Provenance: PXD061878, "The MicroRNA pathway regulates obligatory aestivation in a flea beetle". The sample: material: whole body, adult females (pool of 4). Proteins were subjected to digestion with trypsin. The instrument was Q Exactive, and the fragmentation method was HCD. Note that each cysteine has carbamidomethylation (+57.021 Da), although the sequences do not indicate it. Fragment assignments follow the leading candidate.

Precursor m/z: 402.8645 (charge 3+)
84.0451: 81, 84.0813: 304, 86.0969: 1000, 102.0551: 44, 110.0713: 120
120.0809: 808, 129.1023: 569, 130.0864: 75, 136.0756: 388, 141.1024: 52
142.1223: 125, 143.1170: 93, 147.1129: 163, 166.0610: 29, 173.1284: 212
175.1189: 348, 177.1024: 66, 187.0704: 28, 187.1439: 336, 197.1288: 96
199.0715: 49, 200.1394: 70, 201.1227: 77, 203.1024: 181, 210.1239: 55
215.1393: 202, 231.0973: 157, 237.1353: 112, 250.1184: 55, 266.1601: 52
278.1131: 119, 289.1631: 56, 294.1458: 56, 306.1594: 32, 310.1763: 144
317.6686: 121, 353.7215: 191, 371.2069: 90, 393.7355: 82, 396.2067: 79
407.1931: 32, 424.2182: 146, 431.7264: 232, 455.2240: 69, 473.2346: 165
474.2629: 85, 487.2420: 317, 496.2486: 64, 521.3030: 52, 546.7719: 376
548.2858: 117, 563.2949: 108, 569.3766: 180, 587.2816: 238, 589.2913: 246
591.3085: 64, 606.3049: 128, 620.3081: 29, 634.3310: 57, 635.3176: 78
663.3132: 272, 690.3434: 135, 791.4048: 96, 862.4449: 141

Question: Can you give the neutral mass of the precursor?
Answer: 1205.572 Da, found by subtracting 1.00728 from the m/z and multiplying the difference by 3.

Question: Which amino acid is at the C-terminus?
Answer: Lysine [K].

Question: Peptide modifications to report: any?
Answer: No, none to report.

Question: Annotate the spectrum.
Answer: 147.1129 -> y1 +K | 310.1763 -> y2 +Y | 424.2182 -> y3 +N | 587.2816 -> y4 +Y | 294.1458 -> y4++ | 473.2346 -> b5 | 620.3081 -> b6 +F | 129.1023 -> y1-H2O | 130.0864 -> y1-NH3 | 407.1931 -> y3-NH3 | 455.2240 -> b5-H2O | 84.0451 -> E-H2O immonium | 84.0813 -> K-NH3 immonium | 102.0551 -> E immonium | 120.0809 -> F immonium | 136.0756 -> Y immonium

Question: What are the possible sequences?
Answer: KTGEGFYNYK [0.99]
Likely also present: ITEAKDELMR/3 at m/z 402.54, with 175.1189 -> y1 | 215.1393 -> b2 | 306.1594 -> y2 | 548.2858 -> y4 | 663.3132 -> y5 | 791.4048 -> y6 | 862.4449 -> y7